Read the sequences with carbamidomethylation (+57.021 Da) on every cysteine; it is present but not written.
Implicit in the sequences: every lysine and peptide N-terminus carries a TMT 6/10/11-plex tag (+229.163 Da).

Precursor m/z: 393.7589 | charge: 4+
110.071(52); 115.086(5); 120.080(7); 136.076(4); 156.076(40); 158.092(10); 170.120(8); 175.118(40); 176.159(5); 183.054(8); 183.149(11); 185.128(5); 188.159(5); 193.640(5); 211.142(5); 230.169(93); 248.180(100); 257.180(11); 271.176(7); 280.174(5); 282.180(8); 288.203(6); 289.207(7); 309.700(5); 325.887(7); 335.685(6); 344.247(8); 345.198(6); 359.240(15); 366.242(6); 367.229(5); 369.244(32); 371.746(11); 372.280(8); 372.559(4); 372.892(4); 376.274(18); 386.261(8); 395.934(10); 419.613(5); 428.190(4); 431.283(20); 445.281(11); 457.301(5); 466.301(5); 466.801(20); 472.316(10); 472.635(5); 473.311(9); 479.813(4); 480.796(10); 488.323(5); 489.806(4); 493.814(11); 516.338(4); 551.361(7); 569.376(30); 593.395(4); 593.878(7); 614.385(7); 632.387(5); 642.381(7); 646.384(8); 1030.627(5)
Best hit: RPYKPIALR (confident, 99%)
Chemical formula: C68[13C]8H128N18[15N]2O15; Matched intensity: 30%; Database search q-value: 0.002; Order taken from the database: P2-Y3, P5-I6
Fragment ions: 136.076 [Imm-Y]; 158.092 [y1-17]; 175.118 [y1]; 193.640 [b1^2+]; 230.169 [intact tag]; 271.176 [y2-17]; 288.203 [y2]; 359.240 [y3]; 466.301 [b2-17]; 493.814 [b4-17^2+]; 569.376 [y5]; 593.878 [y8^2+]; 646.384 [b3]

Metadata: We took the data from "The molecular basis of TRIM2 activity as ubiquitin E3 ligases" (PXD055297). Species listed for the study: Homo sapiens and Mus musculus. The sample: method: TMT isobaric labelling, high pH reversed-phase fractionation, nanoLC-MS/MS DDA; fraction: fraction 7. Proteolysis: trypsin. The experiment used HCD for fragmentation.